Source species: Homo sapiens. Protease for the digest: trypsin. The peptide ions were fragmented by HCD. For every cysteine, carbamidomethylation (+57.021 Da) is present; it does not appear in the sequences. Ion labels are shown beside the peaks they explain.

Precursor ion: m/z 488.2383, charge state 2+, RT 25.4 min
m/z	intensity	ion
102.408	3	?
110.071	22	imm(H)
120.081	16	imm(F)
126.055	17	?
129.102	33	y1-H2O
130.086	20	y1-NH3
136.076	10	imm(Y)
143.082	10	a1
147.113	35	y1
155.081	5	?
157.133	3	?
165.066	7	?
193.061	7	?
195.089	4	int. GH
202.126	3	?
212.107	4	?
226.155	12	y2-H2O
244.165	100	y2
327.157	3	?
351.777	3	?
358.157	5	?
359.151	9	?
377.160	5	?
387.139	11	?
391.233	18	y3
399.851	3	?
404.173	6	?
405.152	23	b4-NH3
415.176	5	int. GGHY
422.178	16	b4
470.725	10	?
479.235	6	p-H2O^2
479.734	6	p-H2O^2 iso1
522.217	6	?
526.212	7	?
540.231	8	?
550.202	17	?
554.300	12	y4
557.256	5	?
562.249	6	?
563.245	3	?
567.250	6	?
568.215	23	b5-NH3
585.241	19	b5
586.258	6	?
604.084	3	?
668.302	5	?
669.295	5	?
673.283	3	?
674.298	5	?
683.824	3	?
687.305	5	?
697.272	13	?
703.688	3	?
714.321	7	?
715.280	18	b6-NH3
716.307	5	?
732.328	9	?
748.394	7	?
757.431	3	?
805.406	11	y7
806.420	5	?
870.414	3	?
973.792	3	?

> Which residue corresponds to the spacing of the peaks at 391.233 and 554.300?
The interval measures 163.067 and matches tyrosine (Y), residue mass 163.063.

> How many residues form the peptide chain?
8 residues.

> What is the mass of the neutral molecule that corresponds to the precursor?
With 1.00728 as the proton mass, (m/z − 1.00728) × 2 = 974.462 Da.

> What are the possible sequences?
(+42.01)-QGGHYFPK - 0.99